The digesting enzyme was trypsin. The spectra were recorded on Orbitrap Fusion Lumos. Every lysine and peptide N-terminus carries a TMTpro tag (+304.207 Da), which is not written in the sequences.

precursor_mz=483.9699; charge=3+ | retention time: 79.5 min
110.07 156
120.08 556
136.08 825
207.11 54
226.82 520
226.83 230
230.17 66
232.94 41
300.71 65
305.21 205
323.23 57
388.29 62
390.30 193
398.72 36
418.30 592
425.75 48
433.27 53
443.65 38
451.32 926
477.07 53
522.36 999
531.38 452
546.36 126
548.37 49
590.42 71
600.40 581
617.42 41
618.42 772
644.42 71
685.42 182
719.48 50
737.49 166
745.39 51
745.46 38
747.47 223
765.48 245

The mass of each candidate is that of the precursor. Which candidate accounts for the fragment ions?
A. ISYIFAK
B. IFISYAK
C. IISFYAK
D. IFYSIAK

C, sequence IISFYAK.

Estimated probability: 98%
Ions assigned:
y2: 522.36
y1: 451.32
Imm-Y: 136.08
b3: 618.42
b1: 418.30
b3-H2O: 600.40
Imm-F: 120.08
b2: 531.38
b4: 765.48
b4-H2O: 747.47
cleaved tag: 305.21
a1: 390.30
y3: 685.42
a4: 737.49
a3: 590.42